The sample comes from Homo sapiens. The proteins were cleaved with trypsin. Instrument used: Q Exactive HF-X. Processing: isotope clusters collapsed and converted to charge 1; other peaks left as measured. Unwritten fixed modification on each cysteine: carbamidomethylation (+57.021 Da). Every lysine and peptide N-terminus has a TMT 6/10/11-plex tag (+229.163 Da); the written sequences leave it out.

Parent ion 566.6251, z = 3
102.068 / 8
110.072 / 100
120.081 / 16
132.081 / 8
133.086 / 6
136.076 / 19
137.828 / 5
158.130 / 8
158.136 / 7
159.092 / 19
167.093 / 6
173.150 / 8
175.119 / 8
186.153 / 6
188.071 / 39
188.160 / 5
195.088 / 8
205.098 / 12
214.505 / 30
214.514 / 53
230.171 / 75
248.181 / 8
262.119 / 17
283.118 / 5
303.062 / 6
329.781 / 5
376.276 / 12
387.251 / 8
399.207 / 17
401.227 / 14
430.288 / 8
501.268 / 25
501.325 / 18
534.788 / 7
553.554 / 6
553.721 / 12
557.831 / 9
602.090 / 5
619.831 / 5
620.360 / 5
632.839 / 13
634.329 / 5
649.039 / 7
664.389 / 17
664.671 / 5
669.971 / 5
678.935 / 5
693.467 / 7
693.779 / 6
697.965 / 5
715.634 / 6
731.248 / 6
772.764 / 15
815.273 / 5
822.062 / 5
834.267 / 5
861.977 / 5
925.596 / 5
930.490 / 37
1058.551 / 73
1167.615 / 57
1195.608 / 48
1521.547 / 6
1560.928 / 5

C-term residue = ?
Tryptophan (W)

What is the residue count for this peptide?
The peptide is 14 residues long.

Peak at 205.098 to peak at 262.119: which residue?
The distance between the peaks is 57.021, which fits the residue mass of glycine (G), 57.021.

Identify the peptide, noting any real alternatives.
TVAYHEAGHAVAGW, confident, 99%

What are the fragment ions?
205.098,y1
262.119,y2
430.288,b2
501.325,b3
664.389,b4
401.227,b5++
930.490,b6
501.268,b7++
1058.551,b8
1195.608,b9
1167.615,a9
167.093,int. GH-CO
195.088,int. GH
110.072,immonium H
136.076,immonium Y
159.092,immonium W
230.171,cleaved tag

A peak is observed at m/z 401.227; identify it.
m/z 401.227 corresponds to b5++, i.e. the first 5 residues (TVAYH), charge 2+.

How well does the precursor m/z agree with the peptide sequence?
Calculated m/z: 566.6248; error: +0.6 ppm.

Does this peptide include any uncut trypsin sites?
None.

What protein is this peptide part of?
Mitochondrial inner membrane m-AAA protease component AFG3L2 (AFG3L2, Q9Y4W6), residues 570 to 583.